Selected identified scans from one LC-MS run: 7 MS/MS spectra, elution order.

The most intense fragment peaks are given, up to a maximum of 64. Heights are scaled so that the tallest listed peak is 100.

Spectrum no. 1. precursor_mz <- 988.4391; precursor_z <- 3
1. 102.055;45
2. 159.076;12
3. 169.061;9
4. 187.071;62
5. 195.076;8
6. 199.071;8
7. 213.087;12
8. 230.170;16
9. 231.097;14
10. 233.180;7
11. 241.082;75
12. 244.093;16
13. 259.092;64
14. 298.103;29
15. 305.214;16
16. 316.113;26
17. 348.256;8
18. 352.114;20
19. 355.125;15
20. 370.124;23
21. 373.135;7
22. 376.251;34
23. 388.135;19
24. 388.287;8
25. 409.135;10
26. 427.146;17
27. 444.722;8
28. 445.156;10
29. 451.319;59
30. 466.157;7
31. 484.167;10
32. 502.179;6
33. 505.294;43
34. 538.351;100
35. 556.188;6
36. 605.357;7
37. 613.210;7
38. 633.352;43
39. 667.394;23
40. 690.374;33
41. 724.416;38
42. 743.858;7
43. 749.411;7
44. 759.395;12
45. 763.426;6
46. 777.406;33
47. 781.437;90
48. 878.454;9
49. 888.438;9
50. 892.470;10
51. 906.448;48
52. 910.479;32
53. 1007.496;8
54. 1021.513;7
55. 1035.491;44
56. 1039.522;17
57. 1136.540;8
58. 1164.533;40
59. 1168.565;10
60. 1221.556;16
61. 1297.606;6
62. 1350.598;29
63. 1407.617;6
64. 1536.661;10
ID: (+304.21)-AEQGSEEEGEGEEEEEEGGESK(+304.21) isolated at M+1
Certainty: near certain
Not ruled out: n/a
Chemical formula: C106[13C]14H186N26[15N]4O56
Monoisotopic mass: 2961.2980 Da
Cleavages seen: 21 of 21
Peak identities: 451.319 y1 +K(+304.21), 538.351 y2 +S, 667.394 y3 +E, 724.416 y4 +G, 781.437 y5 +G, 910.479 y6 +E, 1039.522 y7 +E, 1168.565 y8 +E, 1297.606 y9 +E, 376.251 b1 +(+304.21)-A, 505.294 b2 +E, 633.352 b3 +Q, 690.374 b4 +G, 777.406 b5 +S, 906.448 b6 +E, 1035.491 b7 +E, 1164.533 b8 +E, 1221.556 b9 +G, 1350.598 b10 +E, 1407.617 b11 +G, 1536.661 b12 +E, 763.426 y5-H2O, 892.470 y6-H2O, 1021.513 y7-H2O, 759.395 b5-H2O, 888.438 b6-H2O, 348.256 a1, 605.357 a3, 749.411 a5, 878.454 a6, 1007.496 a7, 1136.540 a8, 159.076 int. EG-CO, 169.061 int. EG-H2O, 187.071 int. EG, 231.097 int. EE-CO, 241.082 int. EE-H2O, 244.093 int. GEG, 259.092 int. EE, 298.103 int. EEG-H2O, 316.113 int. EEG, 370.124 int. EEE-H2O, 373.135 int. EGEG, 388.135 int. EEE, 445.156 int. EEEG, 102.055 Imm-E, 305.214 intact tag

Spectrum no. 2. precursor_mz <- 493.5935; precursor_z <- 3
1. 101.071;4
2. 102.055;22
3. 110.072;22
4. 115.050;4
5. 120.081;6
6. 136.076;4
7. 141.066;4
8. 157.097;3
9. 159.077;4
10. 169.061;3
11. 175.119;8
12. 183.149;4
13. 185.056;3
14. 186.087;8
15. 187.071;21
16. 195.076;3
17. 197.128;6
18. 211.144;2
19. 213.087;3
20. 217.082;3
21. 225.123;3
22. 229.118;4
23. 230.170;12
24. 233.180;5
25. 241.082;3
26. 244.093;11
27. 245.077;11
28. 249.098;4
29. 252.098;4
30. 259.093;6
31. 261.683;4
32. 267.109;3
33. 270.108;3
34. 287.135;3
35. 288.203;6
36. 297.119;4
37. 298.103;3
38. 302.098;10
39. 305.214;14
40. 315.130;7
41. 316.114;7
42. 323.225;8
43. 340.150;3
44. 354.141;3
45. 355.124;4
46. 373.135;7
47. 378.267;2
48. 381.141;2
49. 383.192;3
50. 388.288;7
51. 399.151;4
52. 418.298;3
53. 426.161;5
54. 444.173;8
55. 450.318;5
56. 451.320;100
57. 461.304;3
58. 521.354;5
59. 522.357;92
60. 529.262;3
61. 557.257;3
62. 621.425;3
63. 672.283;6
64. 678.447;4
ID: AGGEELDEGVAK(+304.21)
Certainty: near certain
Not ruled out: n/a
Chemical formula: C56[13C]7H104N14[15N]2O24
Monoisotopic mass: 1477.7585 Da
Precursor mass error: +0.1 ppm
Cleavages seen: 9 of 11
Peak identities: 451.320 y1 +K(+304.21), 522.357 y2 +A, 261.683 y2^2, 621.425 y3 +V, 678.447 y4 +G, 186.087 b3 +AGG, 315.130 b4 +E, 444.173 b5 +E, 557.257 b6 +L, 672.283 b7 +D, 297.119 b4-H2O, 426.161 b5-H2O, 101.071 a2, 287.135 a4, 529.262 a6, 115.050 int. GG, 157.097 int. GV, 159.077 int. GE-CO, 169.061 int. GE-H2O, 187.071 int. GE, 217.082 int. DE-CO, 229.118 int. LD, 241.082 int. EE-H2O, 244.093 int. GGE, 245.077 int. DE, 259.093 int. EE, 298.103 int. GEE-H2O, 302.098 int. DEG, 316.114 int. GEE, 373.135 int. GGEE, 102.055 Imm-E, 305.214 intact tag

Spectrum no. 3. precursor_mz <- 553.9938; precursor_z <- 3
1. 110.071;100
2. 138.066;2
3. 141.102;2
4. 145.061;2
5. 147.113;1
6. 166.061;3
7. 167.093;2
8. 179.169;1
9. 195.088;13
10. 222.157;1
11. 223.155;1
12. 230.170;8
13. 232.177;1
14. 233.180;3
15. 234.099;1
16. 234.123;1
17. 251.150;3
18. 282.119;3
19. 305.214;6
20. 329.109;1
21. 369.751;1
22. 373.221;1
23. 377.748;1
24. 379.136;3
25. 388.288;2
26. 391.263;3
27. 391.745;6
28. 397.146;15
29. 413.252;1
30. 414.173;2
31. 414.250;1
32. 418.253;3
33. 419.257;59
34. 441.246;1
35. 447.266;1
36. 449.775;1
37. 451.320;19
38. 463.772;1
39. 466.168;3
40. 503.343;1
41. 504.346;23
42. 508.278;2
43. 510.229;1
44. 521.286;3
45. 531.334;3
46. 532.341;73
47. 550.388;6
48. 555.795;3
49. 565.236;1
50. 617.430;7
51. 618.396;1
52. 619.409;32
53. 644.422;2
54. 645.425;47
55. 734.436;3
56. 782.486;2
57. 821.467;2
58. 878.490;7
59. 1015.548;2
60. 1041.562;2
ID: (+304.21)-NIIHGSDS(-18.01)VK(+304.21)
Certainty: very likely
Not ruled out: n/a
Chemical formula: C61[13C]14H124N16[15N]4O21
Monoisotopic mass: 1658.9601 Da
Precursor mass error: -0.3 ppm
Cleavages seen: 9 of 9
Peak identities: 451.320 y1 +K(+304.21), 550.388 y2 +V, 619.409 y3 +S(-18.01), 734.436 y4 +D, 821.467 y5 +S, 878.490 y6 +G, 1015.548 y7 +H, 508.278 y7^2, 419.257 b1 +(+304.21)-N, 532.341 b2 +I, 645.425 b3 +I, 782.486 b4 +H, 391.745 b4^2, 463.772 b6^2 +GS, 1041.562 b7 +D, 521.286 b7^2, 555.795 b8^2 +S(-18.01), 391.263 a1, 504.346 a2, 617.430 a3, 145.061 int. GS, 167.093 int. HG-CO, 195.088 int. HG, 223.155 int. IH-CO, 251.150 int. IH, 282.119 int. HGS, 329.109 int. GSDS(-18.01), 397.146 int. HGSD, 110.071 Imm-H, 305.214 intact tag

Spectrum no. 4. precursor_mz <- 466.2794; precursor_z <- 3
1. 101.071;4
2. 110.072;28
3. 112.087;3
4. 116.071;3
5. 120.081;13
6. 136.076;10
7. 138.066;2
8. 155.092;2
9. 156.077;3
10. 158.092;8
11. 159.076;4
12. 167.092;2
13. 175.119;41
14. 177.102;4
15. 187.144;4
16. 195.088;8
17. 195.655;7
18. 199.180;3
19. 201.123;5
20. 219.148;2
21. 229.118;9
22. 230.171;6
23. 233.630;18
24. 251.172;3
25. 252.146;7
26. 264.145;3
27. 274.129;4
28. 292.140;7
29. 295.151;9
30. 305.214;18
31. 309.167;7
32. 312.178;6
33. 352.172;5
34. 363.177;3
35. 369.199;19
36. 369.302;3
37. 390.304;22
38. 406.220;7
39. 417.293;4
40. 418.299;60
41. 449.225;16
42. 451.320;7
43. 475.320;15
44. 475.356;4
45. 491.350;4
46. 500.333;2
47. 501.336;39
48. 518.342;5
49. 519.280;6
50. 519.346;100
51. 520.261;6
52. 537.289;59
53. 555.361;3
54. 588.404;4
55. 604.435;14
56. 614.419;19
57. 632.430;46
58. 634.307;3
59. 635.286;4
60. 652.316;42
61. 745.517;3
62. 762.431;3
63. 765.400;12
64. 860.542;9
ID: (+304.21)-ITIIDAPGHR
Certainty: near certain
Not ruled out: n/a
Chemical formula: C56[13C]7H106N16[15N]2O17
Monoisotopic mass: 1395.8159 Da
Precursor mass error: +0.3 ppm
Cleavages seen: 9 of 9
Peak identities: 175.119 y1 +R, 312.178 y2 +H, 369.199 y3 +G, 233.630 y4^2 +P, 537.289 y5 +A, 652.316 y6 +D, 765.400 y7 +I, 418.299 b1 +(+304.21)-I, 519.346 b2 +T, 632.430 b3 +I, 745.517 b4 +I, 860.542 b5 +D, 158.092 y1-NH3, 295.151 y2-NH3, 352.172 y3-NH3, 449.225 y4-NH3, 520.261 y5-NH3, 634.307 y6-H2O, 635.286 y6-NH3, 501.336 b2-H2O, 614.419 b3-H2O, 390.304 a1, 491.350 a2, 604.435 a3, 167.092 int. GH-CO, 195.088 int. GH, 201.123 int. ID-CO, 229.118 int. ID, 292.140 int. PGH, 363.177 int. APGH, 110.072 Imm-H, 112.087 Imm-R-NH3, 305.214 intact tag

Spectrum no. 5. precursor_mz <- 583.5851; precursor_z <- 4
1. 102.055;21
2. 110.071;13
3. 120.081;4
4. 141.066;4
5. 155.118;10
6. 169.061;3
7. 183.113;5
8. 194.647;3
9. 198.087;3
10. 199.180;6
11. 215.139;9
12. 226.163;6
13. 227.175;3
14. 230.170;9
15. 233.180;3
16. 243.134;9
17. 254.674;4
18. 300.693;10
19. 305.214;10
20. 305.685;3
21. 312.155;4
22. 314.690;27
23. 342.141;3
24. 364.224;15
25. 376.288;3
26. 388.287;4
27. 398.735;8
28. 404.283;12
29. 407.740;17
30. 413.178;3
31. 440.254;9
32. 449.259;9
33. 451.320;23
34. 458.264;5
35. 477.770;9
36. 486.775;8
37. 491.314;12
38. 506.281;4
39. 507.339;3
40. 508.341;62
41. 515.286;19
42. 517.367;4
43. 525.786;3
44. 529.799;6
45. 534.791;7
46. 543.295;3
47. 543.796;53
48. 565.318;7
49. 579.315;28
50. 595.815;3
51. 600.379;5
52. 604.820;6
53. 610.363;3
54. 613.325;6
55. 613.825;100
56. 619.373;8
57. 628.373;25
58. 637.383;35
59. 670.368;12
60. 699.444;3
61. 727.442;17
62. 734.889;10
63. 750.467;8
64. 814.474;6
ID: (+304.21)-VSHVSTGGGAS(-18.01)LELLEGK(+304.21)
Certainty: very likely
Not ruled out: n/a
Chemical formula: C90[13C]14H173N23[15N]4O32
Monoisotopic mass: 2330.3091 Da
Precursor mass error: +0.9 ppm
Cleavages seen: 17 of 17
Peak identities: 451.320 y1 +K(+304.21), 226.163 y1^2, 508.341 y2 +G, 254.674 y2^2, 637.383 y3 +E, 750.467 y4 +L, 404.283 b1 +(+304.21)-V, 491.314 b2 +S, 628.373 b3 +H, 314.690 b3^2, 727.442 b4 +V, 364.224 b4^2, 814.474 b5 +S, 407.740 b5^2, 458.264 b6^2 +T, 486.775 b7^2 +G, 515.286 b8^2 +G, 543.796 b9^2 +G, 579.315 b10^2 +A, 613.825 b11^2 +S(-18.01), 670.368 b12^2 +L, 734.889 b13^2 +E, 619.373 y3-H2O, 610.363 b3-H2O, 305.685 b3-H2O^2, 398.735 b5-H2O^2, 449.259 b6-H2O^2, 477.770 b7-H2O^2, 506.281 b8-H2O^2, 534.791 b9-H2O^2, 604.820 b11-H2O^2, 376.288 a1, 600.379 a3, 699.444 a4, 141.066 int. AS(-18.01), 155.118 int. S(-18.01)L-CO, 183.113 int. S(-18.01)L, 198.087 int. GAS(-18.01), 199.180 int. LL-CO, 215.139 int. LE-CO, 227.175 int. LL, 243.134 int. LE, 312.155 int. S(-18.01)LE, 102.055 Imm-E, 110.071 Imm-H, 305.214 intact tag

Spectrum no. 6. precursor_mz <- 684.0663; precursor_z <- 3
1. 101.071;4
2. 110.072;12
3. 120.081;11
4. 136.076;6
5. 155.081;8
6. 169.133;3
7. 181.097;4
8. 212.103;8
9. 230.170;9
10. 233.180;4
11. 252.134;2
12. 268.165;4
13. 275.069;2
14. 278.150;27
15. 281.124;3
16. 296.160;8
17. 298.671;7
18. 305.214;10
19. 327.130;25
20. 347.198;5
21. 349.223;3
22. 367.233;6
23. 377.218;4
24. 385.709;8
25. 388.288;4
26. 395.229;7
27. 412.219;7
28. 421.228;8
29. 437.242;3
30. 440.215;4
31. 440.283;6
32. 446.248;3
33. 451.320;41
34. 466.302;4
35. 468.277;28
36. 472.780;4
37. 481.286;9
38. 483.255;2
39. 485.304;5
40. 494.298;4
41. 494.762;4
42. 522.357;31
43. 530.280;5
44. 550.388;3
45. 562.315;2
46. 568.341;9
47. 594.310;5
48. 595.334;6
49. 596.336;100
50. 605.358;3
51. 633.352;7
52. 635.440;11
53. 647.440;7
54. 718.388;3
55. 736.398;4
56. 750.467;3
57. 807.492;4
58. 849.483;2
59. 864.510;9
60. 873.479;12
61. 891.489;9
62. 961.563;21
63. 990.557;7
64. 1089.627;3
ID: (+304.21)-YQPPTVVPGGDLAK(+304.21)
Certainty: near certain
Not ruled out: n/a
Chemical formula: C82[13C]14H154N18[15N]4O26
Monoisotopic mass: 2049.1756 Da
Precursor mass error: +0.7 ppm
Cleavages seen: 11 of 13
Peak identities: 451.320 y1 +K(+304.21), 522.357 y2 +A, 635.440 y3 +L, 750.467 y4 +D, 807.492 y5 +G, 864.510 y6 +G, 961.563 y7 +P, 481.286 y7^2, 468.277 b1 +(+304.21)-Y, 596.336 b2 +Q, 891.489 b5 +PPT, 990.557 b6 +V, 1089.627 b7 +V, 873.479 b5-H2O, 440.283 a1, 568.341 a2, 155.081 int. PG, 212.103 int. PGG, 278.150 int. PPT-H2O, 296.160 int. PPT, 327.130 int. PGGD, 395.229 int. PPTV, 440.215 int. PGGDL, 494.298 int. PPTVV, 101.071 Imm-Q, 136.076 Imm-Y, 305.214 intact tag

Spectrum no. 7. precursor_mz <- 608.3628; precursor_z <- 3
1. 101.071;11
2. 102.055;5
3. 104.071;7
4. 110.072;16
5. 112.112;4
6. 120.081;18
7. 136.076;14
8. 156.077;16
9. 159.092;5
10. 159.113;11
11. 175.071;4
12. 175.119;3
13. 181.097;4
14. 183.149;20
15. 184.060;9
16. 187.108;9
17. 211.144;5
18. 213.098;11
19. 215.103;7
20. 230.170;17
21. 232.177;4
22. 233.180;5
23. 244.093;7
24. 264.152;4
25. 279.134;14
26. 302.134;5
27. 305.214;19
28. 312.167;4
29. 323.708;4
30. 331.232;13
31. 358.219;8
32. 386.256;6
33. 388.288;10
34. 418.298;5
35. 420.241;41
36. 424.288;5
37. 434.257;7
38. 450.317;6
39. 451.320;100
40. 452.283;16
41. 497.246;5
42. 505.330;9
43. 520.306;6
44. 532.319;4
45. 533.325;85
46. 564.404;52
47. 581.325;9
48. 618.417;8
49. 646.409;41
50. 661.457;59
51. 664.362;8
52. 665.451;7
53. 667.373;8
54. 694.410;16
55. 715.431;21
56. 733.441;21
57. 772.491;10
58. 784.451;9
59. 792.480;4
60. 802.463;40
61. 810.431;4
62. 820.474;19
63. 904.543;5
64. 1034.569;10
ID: (+304.21)-DLLSSVDQPLK(+304.21)
Certainty: near certain
Not ruled out: n/a
Chemical formula: C69[13C]14H141N15[15N]4O25
Monoisotopic mass: 1822.0697 Da
Precursor mass error: -1.7 ppm
Cleavages seen: 10 of 10
Peak identities: 451.320 y1 +K(+304.21), 564.404 y2 +L, 661.457 y3 +P, 331.232 y3^2, 904.543 y5 +DQ, 420.241 b1 +(+304.21)-D, 533.325 b2 +L, 646.409 b3 +L, 733.441 b4 +S, 820.474 b5 +S, 1034.569 b7 +VD, 772.491 y4-NH3, 715.431 b4-H2O, 802.463 b5-H2O, 505.330 a2, 618.417 a3, 792.480 a5, 159.113 int. SV-CO, 175.071 int. SS, 183.149 int. PL-CO, 187.108 int. SV, 211.144 int. PL, 215.103 int. VD, 244.093 int. DQ, 302.134 int. SVD, 101.071 Imm-Q, 305.214 intact tag

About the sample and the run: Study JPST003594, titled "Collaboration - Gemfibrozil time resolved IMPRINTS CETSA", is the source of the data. Derived from Homo sapiens. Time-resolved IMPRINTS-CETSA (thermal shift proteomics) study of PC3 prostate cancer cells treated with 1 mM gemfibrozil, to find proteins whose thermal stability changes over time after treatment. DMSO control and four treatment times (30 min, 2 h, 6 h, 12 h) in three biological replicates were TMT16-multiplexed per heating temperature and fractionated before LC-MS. Sample details: strain: PC3; fraction: 12. The peptides come from proteins digested with trypsin. Instrument: Q Exactive, HCD.